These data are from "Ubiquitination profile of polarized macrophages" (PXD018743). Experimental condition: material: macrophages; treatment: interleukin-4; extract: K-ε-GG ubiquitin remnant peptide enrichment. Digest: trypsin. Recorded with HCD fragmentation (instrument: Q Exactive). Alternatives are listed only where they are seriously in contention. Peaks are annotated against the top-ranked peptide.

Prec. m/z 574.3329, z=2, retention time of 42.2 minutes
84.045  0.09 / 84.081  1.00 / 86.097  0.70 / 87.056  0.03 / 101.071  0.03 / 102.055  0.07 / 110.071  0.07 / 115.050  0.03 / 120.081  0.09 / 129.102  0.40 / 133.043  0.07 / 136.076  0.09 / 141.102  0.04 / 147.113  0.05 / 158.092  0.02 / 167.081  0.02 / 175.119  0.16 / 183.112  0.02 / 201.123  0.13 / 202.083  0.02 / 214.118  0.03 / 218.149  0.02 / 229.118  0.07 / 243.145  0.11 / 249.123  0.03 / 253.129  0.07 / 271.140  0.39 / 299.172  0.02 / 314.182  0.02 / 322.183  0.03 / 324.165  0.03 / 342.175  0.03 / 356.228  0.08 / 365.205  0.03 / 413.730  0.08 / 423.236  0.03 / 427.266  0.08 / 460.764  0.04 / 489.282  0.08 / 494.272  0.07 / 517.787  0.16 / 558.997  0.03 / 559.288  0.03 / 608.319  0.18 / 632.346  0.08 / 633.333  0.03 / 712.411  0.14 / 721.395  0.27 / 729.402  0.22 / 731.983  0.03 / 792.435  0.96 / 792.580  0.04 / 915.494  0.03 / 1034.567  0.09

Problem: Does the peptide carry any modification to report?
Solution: Yes, report a diglycine remnant of ubiquitin on K2.

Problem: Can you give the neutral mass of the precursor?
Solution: From (m/z − 1.00728) × 2 we get 1146.651 Da.

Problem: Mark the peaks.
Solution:
mz,ion
175.12,y1
322.18,y2
423.24,y3
494.27,y4
608.32,y5
721.40,y6
792.44,y7
1034.57,y8
517.79,y8 2+
356.23,b2
427.27,b3
158.09,y1-NH3
249.12,internal TF
299.17,internal ALN
314.18,internal K(gg)A
86.10,L/I immonium
87.06,N immonium
120.08,F immonium

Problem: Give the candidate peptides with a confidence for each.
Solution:
1. LK(gg)ALNATFR, confident

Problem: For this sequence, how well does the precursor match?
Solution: Taking 574.3327 as the calculated m/z, the error equals +0.3 ppm.